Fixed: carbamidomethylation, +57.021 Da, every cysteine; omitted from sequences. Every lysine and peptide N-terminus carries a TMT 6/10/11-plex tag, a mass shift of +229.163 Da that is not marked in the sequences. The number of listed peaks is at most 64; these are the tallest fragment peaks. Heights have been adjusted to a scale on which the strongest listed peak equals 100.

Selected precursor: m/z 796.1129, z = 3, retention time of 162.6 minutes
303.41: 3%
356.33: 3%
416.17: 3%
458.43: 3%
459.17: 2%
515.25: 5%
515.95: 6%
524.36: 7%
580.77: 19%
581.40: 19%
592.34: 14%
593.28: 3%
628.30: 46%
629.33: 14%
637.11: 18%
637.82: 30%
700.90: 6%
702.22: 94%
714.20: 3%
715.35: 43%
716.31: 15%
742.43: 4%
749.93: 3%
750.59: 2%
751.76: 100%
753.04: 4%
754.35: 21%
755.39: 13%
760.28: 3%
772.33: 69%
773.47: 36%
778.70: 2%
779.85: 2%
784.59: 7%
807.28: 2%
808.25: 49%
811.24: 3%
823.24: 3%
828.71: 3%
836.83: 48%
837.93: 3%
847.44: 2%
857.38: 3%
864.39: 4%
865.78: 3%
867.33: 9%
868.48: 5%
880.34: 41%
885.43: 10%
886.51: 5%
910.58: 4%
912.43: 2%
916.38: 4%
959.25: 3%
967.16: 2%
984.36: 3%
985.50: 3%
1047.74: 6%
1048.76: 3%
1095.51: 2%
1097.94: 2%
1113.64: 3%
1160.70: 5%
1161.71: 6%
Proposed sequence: QYAPASSLLLEVLGSPDLQR
Confidence: confident, 99%
Runners-up: none found
Mods: only the fixed ones; Elemental formula: C104[13C]4H177N26[15N]O33; Precursor mass error: +2.6 ppm; Matched intensity: 78%; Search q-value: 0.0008; Source protein: Ribosome assembly protein Noc2 (PAPYR_4195, A0ABQ8UNC4); Position in protein: 465-484; Neutral mass: 2385.317 Da; Residues the ladder does not order: Q1-A3, P4-S6, S7-L9, P16-D17, L18-R20
Ion assignments:
- y3+, 416.17
- b9++, 580.77
- b3+, 592.34
- b3+ iso1, 593.28
- y5+, 628.30
- y5+ iso1, 629.33
- b10++, 637.82
- b11++, 702.22
- y6+, 715.35
- y6+ iso1, 716.31
- b12++, 751.76
- y7-H2O+, 754.35
- y7+, 772.33
- y7+ iso1, 773.47
- b13++, 808.25
- b14++, 836.83
- b6+, 847.44
- b15++, 880.34
- y8+, 885.43
- y8+ iso1, 886.51
- y10-H2O+, 1095.51
- y10+, 1113.64
- b9+, 1160.70

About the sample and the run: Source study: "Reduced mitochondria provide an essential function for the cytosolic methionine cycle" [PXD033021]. Derived from Paratrimastix pyriformis. Experimental condition: material: cells; tmt channels: differential centrifugation subcellular fractions (LOPIT). Proteins were cut into peptides with trypsin. The instrument was Orbitrap Fusion, and the fragmentation method was CID. Expect fragment mass errors of up to 0.5 m/z.